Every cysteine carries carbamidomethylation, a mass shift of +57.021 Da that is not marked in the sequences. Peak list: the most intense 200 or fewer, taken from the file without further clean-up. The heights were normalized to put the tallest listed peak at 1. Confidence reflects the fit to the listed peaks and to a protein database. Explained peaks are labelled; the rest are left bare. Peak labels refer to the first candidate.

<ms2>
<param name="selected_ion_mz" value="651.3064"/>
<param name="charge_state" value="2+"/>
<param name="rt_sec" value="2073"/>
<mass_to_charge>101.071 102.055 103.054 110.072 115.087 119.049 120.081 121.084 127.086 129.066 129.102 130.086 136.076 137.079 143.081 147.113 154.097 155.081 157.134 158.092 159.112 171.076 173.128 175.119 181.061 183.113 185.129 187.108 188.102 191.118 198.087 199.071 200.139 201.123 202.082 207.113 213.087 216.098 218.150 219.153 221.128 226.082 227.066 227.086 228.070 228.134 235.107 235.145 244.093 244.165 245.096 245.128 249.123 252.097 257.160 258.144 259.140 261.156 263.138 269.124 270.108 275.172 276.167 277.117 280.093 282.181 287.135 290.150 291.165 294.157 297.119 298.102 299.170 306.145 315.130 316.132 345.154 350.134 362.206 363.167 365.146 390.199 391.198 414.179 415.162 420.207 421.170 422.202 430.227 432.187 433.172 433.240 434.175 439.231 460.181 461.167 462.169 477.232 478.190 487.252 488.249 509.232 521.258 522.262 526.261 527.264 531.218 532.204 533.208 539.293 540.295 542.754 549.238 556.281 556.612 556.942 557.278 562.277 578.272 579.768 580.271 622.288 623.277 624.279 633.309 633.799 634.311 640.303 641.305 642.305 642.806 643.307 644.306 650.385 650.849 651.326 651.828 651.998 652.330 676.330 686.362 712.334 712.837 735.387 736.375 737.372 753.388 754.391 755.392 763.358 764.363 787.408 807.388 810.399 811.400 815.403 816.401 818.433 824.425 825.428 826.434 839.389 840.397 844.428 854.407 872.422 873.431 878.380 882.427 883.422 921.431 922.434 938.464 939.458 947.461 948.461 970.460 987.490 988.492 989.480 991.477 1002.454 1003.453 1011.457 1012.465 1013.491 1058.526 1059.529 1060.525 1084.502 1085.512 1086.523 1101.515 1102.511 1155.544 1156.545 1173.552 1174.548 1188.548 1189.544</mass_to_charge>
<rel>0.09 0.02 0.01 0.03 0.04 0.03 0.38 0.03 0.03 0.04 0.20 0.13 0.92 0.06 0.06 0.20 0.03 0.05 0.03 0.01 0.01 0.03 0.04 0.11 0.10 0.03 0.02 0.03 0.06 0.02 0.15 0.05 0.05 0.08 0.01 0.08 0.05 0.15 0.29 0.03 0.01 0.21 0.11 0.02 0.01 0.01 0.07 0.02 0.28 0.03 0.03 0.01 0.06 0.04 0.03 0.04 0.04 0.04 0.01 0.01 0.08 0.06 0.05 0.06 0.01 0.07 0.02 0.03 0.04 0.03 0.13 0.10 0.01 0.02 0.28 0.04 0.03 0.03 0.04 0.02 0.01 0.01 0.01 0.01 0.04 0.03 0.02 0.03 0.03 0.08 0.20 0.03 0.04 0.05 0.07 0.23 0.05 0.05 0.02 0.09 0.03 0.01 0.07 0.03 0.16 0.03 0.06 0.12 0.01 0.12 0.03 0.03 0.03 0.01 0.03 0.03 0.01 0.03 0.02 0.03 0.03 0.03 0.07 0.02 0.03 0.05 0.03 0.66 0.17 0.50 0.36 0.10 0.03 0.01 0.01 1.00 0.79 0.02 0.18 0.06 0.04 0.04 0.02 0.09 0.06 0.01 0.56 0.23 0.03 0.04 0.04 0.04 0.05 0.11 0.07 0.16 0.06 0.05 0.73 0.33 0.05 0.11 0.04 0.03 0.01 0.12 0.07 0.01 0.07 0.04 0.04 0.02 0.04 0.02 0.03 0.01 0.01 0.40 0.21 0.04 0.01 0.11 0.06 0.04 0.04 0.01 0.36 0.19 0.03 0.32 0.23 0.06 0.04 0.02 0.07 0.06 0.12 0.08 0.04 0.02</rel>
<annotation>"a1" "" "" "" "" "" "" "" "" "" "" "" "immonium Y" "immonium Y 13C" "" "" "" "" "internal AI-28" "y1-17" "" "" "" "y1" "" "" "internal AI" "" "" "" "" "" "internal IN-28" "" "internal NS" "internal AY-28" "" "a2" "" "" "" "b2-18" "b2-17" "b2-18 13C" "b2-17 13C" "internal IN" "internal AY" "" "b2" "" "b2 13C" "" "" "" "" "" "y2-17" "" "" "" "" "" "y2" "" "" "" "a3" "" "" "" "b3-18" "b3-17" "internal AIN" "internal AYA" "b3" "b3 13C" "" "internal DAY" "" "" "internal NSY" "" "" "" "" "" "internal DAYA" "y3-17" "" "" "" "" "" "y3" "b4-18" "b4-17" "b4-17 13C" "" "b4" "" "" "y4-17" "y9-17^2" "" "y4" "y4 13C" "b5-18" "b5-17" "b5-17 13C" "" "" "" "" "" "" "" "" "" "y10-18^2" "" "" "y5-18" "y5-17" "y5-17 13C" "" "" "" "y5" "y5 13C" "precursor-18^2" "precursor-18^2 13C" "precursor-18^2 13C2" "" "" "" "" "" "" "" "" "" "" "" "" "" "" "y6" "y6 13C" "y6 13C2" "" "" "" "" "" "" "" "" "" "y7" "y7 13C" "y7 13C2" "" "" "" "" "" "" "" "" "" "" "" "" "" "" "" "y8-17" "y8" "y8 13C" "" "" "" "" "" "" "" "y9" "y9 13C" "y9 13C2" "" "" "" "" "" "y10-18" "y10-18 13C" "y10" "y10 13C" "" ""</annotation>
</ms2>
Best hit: QDAYAINSYTR
Estimated confidence: 90%
Chemical formula: C56H84N16O20
Calculated monoisotopic mass: 1300.6048 Da
Explained intensity: 51%
Organism: Homo sapiens
Measured neutral mass: 1300.598 Da
Order not fixed by the main ion series: none

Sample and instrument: The sample comes from Homo sapiens. Conditions of this sample: method: Q Exactive, LC-MS/MS. MS2 fragmentation method: HCD.